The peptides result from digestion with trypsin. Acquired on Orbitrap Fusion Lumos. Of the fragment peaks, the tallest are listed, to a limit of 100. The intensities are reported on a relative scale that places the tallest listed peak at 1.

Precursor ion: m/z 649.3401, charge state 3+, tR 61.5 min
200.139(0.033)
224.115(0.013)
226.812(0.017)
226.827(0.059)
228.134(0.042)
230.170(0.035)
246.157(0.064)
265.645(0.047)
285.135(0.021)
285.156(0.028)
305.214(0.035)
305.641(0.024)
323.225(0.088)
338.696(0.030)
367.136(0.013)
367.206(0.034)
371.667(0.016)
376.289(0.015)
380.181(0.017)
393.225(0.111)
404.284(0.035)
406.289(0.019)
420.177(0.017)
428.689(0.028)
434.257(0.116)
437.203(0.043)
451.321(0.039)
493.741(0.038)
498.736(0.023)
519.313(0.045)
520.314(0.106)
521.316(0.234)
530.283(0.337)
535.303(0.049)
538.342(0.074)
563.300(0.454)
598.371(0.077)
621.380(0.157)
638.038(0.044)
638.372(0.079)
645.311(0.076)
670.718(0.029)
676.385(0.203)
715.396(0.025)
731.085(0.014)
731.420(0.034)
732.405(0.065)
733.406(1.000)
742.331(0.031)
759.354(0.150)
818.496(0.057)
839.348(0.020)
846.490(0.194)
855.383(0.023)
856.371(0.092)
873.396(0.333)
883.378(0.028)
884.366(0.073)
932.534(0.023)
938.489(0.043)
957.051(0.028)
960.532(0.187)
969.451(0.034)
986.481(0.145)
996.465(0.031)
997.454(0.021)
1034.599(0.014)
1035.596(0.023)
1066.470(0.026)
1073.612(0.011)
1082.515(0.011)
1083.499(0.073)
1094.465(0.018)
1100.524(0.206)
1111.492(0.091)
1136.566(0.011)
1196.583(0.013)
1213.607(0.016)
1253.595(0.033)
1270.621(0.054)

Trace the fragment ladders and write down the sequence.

The neutral mass is 1944.998 Da for the 3+ precursor at m/z 649.3401.

The y-ion series, read from the C-terminus, with a start of 19.018 (water plus a proton):
y2 246.157: +227.139 = tentatively A + R, or L/I + N, or Q + V, order unknown
y3 393.225: +147.068 = F
y4 530.283: +137.058 = H
y5 645.311: +115.028 = D
y6 759.354: +114.043 = N
y7 873.396: +114.042 = N
y8 986.481: +113.085 = L/I
y9 1100.524: +114.043 = N
y10 1213.607: +113.083 = L/I
y11 1270.621: +57.014 = G
From the last y ion to the intact peptide (MH+): 675.38 = a stretch of undetermined residues

For the b series, read from the N-terminus and start from a proton (1.007):
b1 434.257: +433.250 = E with the terminal +304.21
b2 563.300: +129.043 = E
b3 676.385: +113.085 = L/I
b4 733.406: +57.021 = G
b5 846.490: +113.084 = L/I
b6 960.532: +114.042 = N
b7 1073.612: +113.080 = L/I

From these steps alone: (+304.21)-EELGLNLNNDHF[227.139 Da]. Each L may be isoleucine.

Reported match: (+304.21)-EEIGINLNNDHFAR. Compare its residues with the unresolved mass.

- AR: calculated 227.138, observed 227.139
The whole peptide comes to 1944.998 Da, against 1944.998 measured.

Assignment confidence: very strong
Matched peaks: y2 (246.157); y3 (393.225); y4 (530.283); y4^2+ (265.645); y5 (645.311); y6 (759.354); y6^2+ (380.181); y7 (873.396); y7^2+ (437.203); y8 (986.481); y8^2+ (493.741); y9 (1100.524); y10 (1213.607); y11 (1270.621); b1 (434.257); b2 (563.300); b3 (676.385); b4 (733.406); b5 (846.490); b6 (960.532); b7 (1073.612); y6-NH3 (742.331); y6-NH3^2+ (371.667); y7-H2O (855.383); y7-NH3 (856.371); y7-NH3^2+ (428.689); y8-NH3 (969.451); y9-H2O (1082.515); y9-NH3 (1083.499); y10-NH3 (1196.583); y11-NH3 (1253.595); b4-H2O (715.396); a2 (535.303); a5 (818.496); a6 (932.534); internal IN-CO (200.139); internal IN (228.134); internal HF (285.135); internal GIN (285.156); internal NDH (367.136); whole tag (305.214)